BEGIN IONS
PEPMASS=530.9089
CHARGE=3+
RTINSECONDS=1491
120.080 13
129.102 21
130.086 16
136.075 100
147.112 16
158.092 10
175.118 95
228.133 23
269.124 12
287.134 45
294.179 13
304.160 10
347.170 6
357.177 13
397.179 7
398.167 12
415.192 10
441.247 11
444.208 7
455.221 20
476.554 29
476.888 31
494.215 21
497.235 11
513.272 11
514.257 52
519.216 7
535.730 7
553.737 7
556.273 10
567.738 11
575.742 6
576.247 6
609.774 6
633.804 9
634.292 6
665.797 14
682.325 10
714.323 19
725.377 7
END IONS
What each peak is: immonium F (120.080) | y1-H2O (129.102) | y1-NH3 (130.086) | immonium Y (136.075) | y1 (147.112) | y2 (294.179) | y5^2+ (347.170) | y3 (441.247) | y11^3+ (476.554) | y11^3+ 13C (476.888) | y4 (556.273) | b9^2+ (575.742) | b9^2+ 13C (576.247) | y10-CH4SO^2+ (633.804) | y10^2+ (665.797) | y11-CH4SO^2+ (682.325) | y11^2+ (714.323)
Top candidate: YPD[-18.0106]HM[+15.9949]KQHDFFK (85%)
Modifications: dehydration on D3 and oxidation on M5
Formula: C74H99N19O19S
Precursor error: -2.3 ppm
Explained intensity: 45%
Backbone bonds with an ion: 7 of 11
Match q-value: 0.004
Protein: Green fluorescent protein (GFP, P42212)
Species: Aequorea victoria
Observed mass: 1589.705 Da
Order taken from the database: D3-Q7

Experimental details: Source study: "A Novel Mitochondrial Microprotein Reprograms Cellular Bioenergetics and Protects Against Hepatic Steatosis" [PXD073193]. Species: Homo sapiens. Recorded for this sample: extract: immunoprecipitate, in-gel tryptic digest. Digest: trypsin. Instrument = Orbitrap Exploris 480; fragmentation = HCD.